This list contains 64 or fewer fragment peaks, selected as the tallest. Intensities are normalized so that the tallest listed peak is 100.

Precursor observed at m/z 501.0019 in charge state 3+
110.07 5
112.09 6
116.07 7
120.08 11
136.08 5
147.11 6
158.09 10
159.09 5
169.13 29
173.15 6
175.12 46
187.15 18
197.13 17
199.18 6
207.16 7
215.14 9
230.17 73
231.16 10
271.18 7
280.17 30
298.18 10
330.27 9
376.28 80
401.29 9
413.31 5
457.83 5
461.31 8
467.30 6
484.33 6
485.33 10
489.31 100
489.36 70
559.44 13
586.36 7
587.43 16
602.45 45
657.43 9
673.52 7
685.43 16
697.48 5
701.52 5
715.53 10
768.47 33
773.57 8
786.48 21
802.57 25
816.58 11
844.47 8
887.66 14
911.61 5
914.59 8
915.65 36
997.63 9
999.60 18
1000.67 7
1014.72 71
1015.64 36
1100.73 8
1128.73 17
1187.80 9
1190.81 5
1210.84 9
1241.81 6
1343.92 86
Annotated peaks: {"y1 +K(+229.16)": 376.28, "y2 +L": 489.36, "y3 +L": 602.45, "y4 +I": 715.53, "y5 +T": 816.58, "y6 +V": 915.65, "b2 +K(+229.16)M": 489.31, "b3 +P": 586.36, "b4 +V": 685.43, "b5 +T": 786.48, "b5-H2O": 768.47, "a1": 330.27, "a2": 461.31, "a4": 657.43, "PVT-H2O internal": 280.17, "PVT internal": 298.18, "whole tag": 230.17}
Candidates, best first:
- K(+229.16)MPVTILLK(+229.16) (95%)
Mods: a TMT 6/10/11-plex tag on K1 and a TMT 6/10/11-plex tag on K9
Calculated monoisotopic mass: 1499.9879 Da
Precursor error: -2.7 ppm
Cleavages seen: 7 of 8
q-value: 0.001
Protein match: DNA-directed RNA polymerase subunit beta (rpoB, Q0K606)
Protein's organism: Cupriavidus necator
Observed mass: 1499.984 Da

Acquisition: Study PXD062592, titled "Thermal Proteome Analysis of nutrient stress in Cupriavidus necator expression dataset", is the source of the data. Origin (species): Cupriavidus necator H16. The sample: strain: H16; material: cells. The peptides come from proteins digested with trypsin. These spectra were measured on Q Exactive. Charge deconvolution was applied to those fragments whose charge was readable.